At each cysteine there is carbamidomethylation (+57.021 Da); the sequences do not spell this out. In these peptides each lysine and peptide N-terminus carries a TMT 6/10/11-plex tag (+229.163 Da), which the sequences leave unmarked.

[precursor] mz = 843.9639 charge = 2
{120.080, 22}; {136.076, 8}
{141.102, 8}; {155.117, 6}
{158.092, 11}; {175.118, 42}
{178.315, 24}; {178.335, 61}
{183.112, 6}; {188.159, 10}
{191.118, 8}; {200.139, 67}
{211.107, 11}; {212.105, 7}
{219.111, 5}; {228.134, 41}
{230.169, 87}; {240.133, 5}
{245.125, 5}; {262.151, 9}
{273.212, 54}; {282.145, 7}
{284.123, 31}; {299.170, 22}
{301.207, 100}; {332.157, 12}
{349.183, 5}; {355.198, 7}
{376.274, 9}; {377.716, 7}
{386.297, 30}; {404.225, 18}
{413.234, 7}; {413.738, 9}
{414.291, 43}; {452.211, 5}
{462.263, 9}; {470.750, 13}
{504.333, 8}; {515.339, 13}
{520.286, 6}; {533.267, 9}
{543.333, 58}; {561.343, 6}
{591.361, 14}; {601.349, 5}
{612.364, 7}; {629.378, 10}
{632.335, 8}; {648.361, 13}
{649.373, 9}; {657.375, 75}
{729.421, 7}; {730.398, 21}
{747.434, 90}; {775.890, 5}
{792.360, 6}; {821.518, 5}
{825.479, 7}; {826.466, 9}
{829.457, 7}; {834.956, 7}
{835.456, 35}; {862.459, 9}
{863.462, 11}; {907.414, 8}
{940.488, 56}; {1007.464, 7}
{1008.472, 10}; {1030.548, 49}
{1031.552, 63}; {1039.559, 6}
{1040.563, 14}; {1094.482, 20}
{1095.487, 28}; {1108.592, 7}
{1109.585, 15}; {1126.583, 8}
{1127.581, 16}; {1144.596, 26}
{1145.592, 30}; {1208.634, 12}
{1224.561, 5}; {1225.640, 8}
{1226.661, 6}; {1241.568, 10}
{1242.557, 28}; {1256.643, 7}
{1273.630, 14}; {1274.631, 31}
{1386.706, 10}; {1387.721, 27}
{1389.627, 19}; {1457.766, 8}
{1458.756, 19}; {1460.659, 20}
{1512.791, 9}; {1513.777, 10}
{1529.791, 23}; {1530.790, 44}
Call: AIENPADVSVISSR
Confidence in the match: very strong, 99%
Modified residues: only the fixed ones | Elemental formula: C69[13C]4H124N19[15N]O25 | Error: -1.1 ppm | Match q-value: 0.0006 | Neutral mass: 1685.913 Da | Cleavage: one end was not made by the enzyme | Order not shown by the fragments: P5-A6
Fragment matches: {"y1": 175.118, "y2": 262.151, "y3": 349.183, "y4": 462.263, "y5": 561.343, "y6": 648.361, "y7": 747.434, "y8": 862.459, "y10": 1030.548, "y11": 1144.596, "y12": 1273.630, "y13": 1386.706, "b1": 301.207, "b2": 414.291, "b3": 543.333, "b4": 657.375, "b7": 940.488, "b8": 1039.559, "b9": 1126.583, "b10": 1225.640, "b13": 1512.791, "y1-NH3": 158.092, "y2-NH3": 245.125, "y3-NH3": 332.157, "y7-H2O": 729.421, "y7-NH3": 730.398, "y11-NH3": 1127.581, "b9-H2O": 1108.592, "b10-NH3": 1208.634, "a1": 273.212, "a2": 386.297, "a3": 515.339, "a4": 629.378, "p-H2O++": 834.956, "p-NH3++": 835.456, "internal PAD": 284.123, "whole tag": 230.169, "y10 iso1": 1031.552, "y11 iso1": 1145.592}

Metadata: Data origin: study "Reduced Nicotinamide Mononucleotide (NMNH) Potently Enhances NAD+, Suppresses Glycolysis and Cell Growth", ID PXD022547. Sample species: Homo sapiens. Sample conditions: material: cultured cells. Proteins were digested with trypsin. Instrument: Orbitrap Fusion Lumos, HCD.